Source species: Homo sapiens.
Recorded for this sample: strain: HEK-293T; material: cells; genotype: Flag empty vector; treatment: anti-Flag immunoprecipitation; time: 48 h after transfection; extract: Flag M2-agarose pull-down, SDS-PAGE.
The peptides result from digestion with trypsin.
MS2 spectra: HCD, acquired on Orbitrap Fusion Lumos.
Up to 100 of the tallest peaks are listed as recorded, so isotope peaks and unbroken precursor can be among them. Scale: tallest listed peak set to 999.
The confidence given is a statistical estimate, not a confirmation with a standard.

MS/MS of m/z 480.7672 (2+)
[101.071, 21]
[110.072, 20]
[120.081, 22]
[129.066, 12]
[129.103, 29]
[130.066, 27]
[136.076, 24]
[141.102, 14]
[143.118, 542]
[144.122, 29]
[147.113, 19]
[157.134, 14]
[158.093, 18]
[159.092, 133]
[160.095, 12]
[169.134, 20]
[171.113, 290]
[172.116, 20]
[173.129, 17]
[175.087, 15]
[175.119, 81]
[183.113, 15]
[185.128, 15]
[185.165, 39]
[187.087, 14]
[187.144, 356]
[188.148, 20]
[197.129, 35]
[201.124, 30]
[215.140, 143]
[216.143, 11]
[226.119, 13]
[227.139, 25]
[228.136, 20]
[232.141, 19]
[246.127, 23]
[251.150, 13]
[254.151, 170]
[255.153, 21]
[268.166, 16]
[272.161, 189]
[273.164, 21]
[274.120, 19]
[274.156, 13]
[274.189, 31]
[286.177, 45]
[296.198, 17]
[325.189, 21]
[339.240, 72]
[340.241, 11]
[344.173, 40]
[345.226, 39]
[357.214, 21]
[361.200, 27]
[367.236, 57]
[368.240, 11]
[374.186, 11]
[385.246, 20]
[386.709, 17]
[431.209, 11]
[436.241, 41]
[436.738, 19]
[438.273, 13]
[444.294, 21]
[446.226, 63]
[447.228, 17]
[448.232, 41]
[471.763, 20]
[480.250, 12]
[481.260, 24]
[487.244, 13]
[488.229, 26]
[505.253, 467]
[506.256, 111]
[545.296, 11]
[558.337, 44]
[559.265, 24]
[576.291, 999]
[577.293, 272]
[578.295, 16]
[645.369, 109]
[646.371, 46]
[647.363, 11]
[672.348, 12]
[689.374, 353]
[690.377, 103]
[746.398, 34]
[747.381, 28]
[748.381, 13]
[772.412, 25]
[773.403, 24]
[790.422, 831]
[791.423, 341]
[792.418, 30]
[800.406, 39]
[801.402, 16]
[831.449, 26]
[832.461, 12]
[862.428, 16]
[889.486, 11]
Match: AVTLAGSWR (0.99)
Mods: none
Elemental formula: C43H69N13O12
Matched intensity: 84%
Bond coverage: 8 of 8
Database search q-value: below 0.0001
Species: Homo sapiens
Fragment ions: 101.071 AG-CO internal | 129.066 AG internal | 143.118 a2 | 144.122 a2 isotope | 157.134 LA-CO internal | 158.093 y1-NH3 | 159.092 immonium W | 160.095 immonium W isotope | 171.113 b2 | 172.116 b2 isotope | 173.129 VT-CO internal | 175.119 y1 | 183.113 VT-H2O internal | 185.128 LA internal | 187.144 TL-CO internal | 188.148 TL-CO internal isotope | 197.129 TL-H2O internal | 201.124 VT internal | 215.140 TL internal | 216.143 TL internal isotope | 254.151 b3-H2O | 255.153 b3-H2O isotope | 268.166 TLA-H2O internal | 272.161 b3 | 273.164 b3 isotope | 274.120 SW internal | 286.177 TLA internal | 344.173 y2-NH3 | 361.200 y2 | 367.236 b4-H2O | 368.240 b4-H2O isotope | 385.246 b4 | 386.709 y7-H2O²⁺ | 431.209 y3-NH3 | 436.241 y8-H2O²⁺ | 438.273 b5-H2O | 448.232 y3 | 471.763 precursor-H2O²⁺ | 487.244 y4-H2O | 488.229 y4-NH3 | 505.253 y4 | 506.256 y4 isotope | 559.265 y5-NH3 | 576.291 y5 | 577.293 y5 isotope | 578.295 y5 2nd isotope | 672.348 y6-NH3 | 689.374 y6 | 690.377 y6 isotope | 772.412 y7-H2O | 773.403 y7-NH3 | 790.422 y7 | 791.423 y7 isotope | 889.486 y8